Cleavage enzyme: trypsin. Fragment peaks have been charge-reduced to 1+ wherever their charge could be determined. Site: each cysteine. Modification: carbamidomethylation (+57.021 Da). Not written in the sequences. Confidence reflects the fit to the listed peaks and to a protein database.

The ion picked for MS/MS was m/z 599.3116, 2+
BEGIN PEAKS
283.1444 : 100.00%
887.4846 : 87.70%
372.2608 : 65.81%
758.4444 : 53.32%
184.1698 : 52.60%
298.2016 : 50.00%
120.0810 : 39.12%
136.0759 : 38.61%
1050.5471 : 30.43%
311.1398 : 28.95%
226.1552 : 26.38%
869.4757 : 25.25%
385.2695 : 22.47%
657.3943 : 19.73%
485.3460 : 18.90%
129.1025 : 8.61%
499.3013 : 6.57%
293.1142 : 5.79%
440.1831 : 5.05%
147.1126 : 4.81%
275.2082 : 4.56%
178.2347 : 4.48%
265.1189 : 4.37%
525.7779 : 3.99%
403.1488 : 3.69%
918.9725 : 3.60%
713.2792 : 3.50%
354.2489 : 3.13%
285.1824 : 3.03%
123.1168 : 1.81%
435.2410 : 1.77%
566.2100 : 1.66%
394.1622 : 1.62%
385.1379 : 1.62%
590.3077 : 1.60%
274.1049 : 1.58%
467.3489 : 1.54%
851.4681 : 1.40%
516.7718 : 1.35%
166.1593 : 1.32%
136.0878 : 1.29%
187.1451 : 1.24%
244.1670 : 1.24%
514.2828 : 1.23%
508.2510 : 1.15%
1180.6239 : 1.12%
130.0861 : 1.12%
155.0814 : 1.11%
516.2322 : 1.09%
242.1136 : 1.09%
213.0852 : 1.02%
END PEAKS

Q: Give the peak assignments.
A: y1 at 147.1126, y2 at 275.2082, y3 at 372.2608, y4 at 485.3460, y6 at 657.3943, y7 at 758.4444, y8 at 887.4846, y9 at 1050.5471, y9++ at 525.7779, b2 at 311.1398, b3 at 440.1831, b6 at 713.2792, y1-H2O at 129.1025, y1-NH3 at 130.0861, y3-H2O at 354.2489, y8-H2O at 869.4757, y8-H2O++ at 435.2410, y9-H2O++ at 516.7718, a2 at 283.1444, p-H2O++ at 590.3077, internal PK at 226.1552, internal YE-CO at 265.1189, internal TGD at 274.1049, internal YE at 293.1142, internal YET at 394.1622, internal ETGD at 403.1488, immonium F at 120.0810, immonium Y at 136.0759

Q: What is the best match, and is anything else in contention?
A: FYETGDIPKK
Assignment confidence: confident
Alternatives: none

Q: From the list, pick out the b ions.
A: b2, b3 and b6.

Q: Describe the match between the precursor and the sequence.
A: The error is +0.8 ppm, given a calculated m/z of 599.3111.

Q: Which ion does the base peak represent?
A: m/z 283.1444 is identified as a2, representing the first 2 residues (FY), charge 1+, minus CO.